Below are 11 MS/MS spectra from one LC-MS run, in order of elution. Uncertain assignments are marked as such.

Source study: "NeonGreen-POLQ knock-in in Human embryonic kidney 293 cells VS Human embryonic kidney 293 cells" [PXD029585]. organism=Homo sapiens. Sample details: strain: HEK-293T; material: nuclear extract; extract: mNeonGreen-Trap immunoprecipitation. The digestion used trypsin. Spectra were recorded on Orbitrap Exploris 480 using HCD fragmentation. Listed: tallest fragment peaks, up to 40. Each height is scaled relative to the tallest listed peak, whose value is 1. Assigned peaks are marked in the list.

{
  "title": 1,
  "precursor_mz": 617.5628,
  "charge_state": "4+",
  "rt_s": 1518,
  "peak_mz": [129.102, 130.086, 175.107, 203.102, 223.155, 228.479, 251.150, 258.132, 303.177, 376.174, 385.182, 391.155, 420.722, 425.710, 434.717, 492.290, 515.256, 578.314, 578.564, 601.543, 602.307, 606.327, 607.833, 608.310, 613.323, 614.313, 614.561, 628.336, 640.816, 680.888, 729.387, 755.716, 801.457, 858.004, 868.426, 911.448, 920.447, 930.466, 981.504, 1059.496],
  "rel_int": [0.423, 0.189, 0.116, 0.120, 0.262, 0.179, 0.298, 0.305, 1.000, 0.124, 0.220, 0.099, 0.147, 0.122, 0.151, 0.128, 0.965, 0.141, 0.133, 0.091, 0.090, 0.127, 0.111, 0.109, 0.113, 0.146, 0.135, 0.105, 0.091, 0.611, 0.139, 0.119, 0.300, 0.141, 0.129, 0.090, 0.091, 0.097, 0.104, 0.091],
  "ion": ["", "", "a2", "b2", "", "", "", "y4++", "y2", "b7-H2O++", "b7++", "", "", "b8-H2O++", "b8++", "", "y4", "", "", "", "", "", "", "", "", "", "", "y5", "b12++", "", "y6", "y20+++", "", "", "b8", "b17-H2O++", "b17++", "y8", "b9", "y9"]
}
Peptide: TTADRHSVIQNGKENSTIPDQR [firm]

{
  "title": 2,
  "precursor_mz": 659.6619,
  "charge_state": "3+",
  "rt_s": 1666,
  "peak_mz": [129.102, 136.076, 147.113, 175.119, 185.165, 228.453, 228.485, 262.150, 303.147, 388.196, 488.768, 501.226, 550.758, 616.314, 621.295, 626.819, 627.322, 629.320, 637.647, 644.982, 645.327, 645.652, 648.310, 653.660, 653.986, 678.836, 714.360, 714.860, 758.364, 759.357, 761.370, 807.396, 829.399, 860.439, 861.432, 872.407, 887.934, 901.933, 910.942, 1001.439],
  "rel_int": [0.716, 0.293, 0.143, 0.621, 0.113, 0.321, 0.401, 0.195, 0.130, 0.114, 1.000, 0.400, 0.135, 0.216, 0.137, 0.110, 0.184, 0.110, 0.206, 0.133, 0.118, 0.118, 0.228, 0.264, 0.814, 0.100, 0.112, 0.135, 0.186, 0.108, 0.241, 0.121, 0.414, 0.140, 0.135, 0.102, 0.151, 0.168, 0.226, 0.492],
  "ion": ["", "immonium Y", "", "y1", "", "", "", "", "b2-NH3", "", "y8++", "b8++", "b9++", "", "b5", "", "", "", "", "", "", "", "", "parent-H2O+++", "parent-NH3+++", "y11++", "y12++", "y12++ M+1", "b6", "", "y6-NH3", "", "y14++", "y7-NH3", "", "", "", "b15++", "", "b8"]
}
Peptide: YRTEAHQDVVGRFNER [good]

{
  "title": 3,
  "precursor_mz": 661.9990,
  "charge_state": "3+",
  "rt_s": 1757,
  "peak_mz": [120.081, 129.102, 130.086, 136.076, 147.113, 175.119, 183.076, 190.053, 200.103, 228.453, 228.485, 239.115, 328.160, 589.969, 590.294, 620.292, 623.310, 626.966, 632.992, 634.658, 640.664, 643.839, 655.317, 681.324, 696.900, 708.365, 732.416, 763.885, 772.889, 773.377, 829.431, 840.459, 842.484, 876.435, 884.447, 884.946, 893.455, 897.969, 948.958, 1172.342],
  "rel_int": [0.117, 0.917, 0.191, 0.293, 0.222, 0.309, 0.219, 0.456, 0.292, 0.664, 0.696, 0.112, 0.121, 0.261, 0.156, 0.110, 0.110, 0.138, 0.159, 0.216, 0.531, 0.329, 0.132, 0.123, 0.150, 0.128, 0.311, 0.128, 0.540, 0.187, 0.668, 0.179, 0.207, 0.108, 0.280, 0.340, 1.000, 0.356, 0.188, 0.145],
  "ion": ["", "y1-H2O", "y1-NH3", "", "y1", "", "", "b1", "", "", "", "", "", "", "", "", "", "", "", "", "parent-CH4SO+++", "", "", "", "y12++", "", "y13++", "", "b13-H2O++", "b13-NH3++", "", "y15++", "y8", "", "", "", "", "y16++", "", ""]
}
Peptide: [Acetyl]-M[Oxidation]DSEAHEKRPPILTSSK [good]

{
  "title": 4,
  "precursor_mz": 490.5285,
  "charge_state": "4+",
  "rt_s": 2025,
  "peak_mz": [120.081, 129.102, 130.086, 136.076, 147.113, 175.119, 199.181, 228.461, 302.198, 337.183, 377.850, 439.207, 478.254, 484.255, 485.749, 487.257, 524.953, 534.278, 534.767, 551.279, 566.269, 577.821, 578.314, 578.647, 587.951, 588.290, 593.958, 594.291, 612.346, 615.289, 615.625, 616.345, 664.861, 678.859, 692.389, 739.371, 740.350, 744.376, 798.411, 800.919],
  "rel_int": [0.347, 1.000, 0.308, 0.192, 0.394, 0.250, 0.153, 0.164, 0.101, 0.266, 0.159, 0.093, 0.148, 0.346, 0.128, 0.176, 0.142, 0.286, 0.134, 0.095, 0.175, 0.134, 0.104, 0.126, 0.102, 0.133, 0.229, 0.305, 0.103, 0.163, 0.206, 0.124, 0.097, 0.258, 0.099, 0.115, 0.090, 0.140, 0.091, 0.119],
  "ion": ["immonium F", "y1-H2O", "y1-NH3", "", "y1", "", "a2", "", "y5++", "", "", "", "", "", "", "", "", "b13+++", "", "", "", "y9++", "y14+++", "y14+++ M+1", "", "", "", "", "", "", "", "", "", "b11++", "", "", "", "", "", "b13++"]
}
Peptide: IIIRGHDEREHPFLVK [good]

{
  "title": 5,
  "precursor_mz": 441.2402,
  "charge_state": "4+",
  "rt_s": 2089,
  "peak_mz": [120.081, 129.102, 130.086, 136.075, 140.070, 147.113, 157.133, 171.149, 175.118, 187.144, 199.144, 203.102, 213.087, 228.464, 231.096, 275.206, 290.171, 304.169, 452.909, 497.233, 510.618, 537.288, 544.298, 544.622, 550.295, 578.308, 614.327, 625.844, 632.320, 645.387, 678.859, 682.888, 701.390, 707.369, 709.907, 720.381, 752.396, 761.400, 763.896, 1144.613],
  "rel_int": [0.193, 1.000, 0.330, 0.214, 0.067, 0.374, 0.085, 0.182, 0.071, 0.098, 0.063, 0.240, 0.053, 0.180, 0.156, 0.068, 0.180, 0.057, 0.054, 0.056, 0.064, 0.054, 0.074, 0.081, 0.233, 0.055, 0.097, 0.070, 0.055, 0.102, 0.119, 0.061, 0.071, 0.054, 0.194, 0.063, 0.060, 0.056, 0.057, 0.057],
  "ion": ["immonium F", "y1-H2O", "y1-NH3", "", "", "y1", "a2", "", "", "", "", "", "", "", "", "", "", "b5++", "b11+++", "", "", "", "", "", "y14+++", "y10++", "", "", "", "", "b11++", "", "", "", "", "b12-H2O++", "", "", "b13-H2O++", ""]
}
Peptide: LAREHGIRFFETSAK [tentative]; or IAREHGIRFFETSAK [tentative]

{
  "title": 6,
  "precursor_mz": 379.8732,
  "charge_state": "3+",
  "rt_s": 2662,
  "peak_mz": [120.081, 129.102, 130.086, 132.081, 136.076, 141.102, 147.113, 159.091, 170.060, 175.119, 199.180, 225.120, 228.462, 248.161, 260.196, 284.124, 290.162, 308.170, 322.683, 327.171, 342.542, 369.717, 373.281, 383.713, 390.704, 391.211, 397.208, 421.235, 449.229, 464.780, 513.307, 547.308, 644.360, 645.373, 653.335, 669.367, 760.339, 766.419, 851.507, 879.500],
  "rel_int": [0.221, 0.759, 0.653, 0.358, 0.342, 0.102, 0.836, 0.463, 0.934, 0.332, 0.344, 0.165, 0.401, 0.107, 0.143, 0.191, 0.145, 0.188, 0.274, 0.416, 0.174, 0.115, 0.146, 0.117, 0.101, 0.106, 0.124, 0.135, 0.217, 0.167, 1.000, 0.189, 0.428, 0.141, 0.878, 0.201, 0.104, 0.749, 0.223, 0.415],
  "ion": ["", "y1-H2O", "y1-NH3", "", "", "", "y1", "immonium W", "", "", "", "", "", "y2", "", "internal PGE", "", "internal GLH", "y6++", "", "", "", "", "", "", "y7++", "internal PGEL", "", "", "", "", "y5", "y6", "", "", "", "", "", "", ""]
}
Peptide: WGLHPGELTK [firm]

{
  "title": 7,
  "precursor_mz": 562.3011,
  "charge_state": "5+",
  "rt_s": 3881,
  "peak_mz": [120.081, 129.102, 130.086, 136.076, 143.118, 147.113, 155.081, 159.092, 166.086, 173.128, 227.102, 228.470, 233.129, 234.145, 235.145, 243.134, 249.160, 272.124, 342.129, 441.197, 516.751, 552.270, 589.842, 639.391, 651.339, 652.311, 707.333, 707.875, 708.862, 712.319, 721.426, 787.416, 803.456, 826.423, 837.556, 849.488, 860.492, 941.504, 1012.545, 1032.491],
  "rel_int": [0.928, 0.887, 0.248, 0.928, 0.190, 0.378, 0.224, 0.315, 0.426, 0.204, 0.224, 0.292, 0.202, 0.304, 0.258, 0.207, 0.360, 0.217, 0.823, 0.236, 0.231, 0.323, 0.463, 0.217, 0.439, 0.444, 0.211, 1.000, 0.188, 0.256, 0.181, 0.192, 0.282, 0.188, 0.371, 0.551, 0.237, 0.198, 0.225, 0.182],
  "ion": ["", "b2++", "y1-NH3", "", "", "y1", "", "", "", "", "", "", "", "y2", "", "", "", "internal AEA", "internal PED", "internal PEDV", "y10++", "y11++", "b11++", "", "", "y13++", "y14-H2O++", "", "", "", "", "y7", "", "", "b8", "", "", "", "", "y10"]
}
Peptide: KKPALVSIPEDVVQAEAGGMHTVCLSK [good]

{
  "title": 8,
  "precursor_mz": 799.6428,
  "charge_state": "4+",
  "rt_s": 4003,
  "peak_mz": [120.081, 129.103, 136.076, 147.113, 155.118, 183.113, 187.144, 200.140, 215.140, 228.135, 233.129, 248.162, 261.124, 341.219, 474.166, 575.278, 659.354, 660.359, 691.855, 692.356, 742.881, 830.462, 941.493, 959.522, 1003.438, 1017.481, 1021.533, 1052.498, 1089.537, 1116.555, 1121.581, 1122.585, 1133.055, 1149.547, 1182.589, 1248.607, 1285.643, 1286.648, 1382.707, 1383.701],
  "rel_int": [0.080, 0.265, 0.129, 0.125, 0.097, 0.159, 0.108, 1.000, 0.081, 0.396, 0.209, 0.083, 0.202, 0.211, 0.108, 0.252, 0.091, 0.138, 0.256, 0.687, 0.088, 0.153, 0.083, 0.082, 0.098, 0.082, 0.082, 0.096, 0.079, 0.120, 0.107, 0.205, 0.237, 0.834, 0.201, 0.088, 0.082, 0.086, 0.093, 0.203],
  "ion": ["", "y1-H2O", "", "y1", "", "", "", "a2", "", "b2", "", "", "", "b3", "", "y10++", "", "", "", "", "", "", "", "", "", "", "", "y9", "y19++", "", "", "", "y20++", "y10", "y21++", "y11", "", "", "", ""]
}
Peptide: NLLSDCSVVSTSLEDKQQVPSEDSMEKVK [good]

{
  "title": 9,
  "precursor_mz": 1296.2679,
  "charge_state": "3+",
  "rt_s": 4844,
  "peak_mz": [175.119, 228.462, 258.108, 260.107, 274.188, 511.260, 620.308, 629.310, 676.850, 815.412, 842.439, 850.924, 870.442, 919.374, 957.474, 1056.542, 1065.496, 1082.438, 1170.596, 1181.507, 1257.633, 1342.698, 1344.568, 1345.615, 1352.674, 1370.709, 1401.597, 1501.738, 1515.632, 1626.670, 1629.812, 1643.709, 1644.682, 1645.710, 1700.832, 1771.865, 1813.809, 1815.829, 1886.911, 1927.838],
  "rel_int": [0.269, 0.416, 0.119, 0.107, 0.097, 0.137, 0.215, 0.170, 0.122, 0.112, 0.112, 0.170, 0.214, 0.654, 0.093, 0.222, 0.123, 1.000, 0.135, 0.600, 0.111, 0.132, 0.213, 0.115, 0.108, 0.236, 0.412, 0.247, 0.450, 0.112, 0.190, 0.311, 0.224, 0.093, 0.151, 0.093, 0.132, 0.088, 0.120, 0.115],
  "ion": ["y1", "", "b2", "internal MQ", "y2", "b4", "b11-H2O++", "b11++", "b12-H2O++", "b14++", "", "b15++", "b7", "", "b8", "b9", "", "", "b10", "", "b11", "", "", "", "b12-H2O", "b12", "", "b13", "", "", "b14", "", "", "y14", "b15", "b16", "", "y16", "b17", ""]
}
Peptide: EQPRPYVSVNSLMQAADANGLQNGYVYCQSPECVR [firm]

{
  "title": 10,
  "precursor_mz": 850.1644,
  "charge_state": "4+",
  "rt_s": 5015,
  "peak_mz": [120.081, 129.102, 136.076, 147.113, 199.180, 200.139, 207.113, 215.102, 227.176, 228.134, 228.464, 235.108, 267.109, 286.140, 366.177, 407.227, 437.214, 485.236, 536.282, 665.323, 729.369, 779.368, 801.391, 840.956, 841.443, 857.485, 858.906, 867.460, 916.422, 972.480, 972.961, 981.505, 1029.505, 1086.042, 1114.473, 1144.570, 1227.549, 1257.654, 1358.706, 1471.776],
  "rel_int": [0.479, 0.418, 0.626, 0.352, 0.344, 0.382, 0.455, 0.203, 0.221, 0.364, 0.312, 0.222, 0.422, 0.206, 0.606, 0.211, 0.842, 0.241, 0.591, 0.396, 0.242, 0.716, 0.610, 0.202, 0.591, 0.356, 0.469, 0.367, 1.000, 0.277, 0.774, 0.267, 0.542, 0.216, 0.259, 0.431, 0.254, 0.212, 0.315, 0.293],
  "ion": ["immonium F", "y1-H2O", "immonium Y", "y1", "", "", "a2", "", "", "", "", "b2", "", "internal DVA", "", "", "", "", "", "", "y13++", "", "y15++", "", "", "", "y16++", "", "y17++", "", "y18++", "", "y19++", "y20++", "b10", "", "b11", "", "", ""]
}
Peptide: SFSESGINYEIIIIDDGSPDGTRDVAEQLEK [good]
Likely interfering peptide: QVLTLYNPYEFALK/2 at m/z 849.96, with b2 (228.134), y7 (867.460), y8 (981.505), y9 (1144.570), y10 (1257.654), y11 (1358.706), y12 (1471.776)

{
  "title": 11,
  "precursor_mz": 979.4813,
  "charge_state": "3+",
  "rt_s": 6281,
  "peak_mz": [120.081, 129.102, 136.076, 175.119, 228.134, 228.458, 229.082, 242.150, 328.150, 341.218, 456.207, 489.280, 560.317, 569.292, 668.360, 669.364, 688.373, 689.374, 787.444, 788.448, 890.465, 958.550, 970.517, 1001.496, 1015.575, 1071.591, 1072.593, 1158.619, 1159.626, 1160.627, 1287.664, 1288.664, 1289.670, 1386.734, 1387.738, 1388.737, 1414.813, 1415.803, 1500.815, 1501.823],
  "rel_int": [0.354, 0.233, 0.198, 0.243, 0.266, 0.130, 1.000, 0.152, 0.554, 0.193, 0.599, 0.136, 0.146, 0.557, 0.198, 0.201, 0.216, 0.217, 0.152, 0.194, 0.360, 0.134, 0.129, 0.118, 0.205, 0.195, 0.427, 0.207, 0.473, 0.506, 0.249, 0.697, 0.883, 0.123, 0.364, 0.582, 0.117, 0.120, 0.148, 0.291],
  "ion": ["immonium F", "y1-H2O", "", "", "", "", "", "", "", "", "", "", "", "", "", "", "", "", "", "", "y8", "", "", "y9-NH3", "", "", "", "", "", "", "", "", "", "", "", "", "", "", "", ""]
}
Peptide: LLEETQLDMNEFDNLLQPIIDTCTK [tentative]